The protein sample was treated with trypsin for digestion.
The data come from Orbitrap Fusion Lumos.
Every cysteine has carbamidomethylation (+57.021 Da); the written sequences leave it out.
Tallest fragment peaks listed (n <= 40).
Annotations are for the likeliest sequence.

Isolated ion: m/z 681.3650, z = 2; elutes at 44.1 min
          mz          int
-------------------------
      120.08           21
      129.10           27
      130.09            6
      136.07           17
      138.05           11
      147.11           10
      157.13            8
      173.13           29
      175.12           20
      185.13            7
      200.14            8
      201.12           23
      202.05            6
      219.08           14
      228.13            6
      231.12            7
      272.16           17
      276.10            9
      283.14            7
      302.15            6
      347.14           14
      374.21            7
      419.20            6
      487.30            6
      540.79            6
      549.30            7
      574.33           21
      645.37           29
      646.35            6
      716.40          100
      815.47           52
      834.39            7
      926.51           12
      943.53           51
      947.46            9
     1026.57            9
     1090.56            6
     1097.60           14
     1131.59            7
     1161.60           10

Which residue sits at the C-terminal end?
Arginine, i.e. R.

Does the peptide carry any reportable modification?
Yes, the following: oxidation on M4.

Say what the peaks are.
y1 +R	175.12
y3 +AQ	374.21
y4 +L	487.30
y5 +S	574.33
y6 +A	645.37
y7 +A	716.40
y8 +V	815.47
y9 +Q	943.53
y10 +M(+15.99)	1090.56
y11 +A	1161.60
b2 +SI	201.12
b3 +A	272.16
b4 +M(+15.99)	419.20
y9-NH3	926.51
y10-CH4SO	1026.57
y11-CH4SO	1097.60
a2	173.13
internal IA-CO	157.13
internal IA	185.13
internal QV-CO	200.14
internal AM(+15.99)	219.08
internal QV	228.13
internal M(+15.99)Q	276.10
internal AM(+15.99)Q	347.14

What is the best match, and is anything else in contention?
SIAM(+15.99)QVAASLAQR
Confidence: almost certain, 99%
Next best: n/a

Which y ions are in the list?
y1, y3, y4, y5, y6, y7, y8, y9, y10 and y11.

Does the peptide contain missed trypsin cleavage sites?
Missed sites: 0.